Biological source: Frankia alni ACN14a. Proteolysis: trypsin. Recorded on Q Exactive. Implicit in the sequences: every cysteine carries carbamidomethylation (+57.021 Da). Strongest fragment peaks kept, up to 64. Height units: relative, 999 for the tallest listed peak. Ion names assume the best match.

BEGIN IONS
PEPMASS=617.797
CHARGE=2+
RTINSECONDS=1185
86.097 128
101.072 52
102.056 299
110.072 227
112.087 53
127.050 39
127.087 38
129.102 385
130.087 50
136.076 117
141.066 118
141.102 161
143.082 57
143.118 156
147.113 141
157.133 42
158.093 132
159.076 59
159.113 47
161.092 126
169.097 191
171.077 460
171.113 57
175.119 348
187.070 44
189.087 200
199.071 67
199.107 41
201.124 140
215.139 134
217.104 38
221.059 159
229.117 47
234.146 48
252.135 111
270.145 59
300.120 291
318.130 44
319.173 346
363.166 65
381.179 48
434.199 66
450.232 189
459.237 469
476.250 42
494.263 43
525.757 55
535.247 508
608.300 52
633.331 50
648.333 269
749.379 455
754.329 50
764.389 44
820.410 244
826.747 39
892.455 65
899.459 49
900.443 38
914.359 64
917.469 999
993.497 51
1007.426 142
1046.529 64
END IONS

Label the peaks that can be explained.
319.173: y(3) +GRS, 434.199: y(4) +D, 535.247: y(5) +T, 648.333: y(6) +I, 749.379: y(7) +T, 820.410: y(8) +A, 917.469: y(9) +P, 459.237: y(9)(2+), 189.087: b(2) +TS, 318.130: b(3) +E, 899.459: y(9)-18, 900.443: y(9)-17, 450.232: y(9)-18(2+), 171.077: b(2)-18, 300.120: b(3)-18, 161.092: a(2), 141.102: int. PA-28, 169.097: int. PA, 215.139: int. TI, 252.135: int. PAT-18, 270.145: int. PAT, 86.097: Imm-L/I, 102.056: Imm-E, 112.087: Imm-R-17

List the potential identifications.
1. TSEPATITDGRS	0.99

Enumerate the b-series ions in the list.
b2 and b3.

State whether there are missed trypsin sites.
It contains 1, located after R11.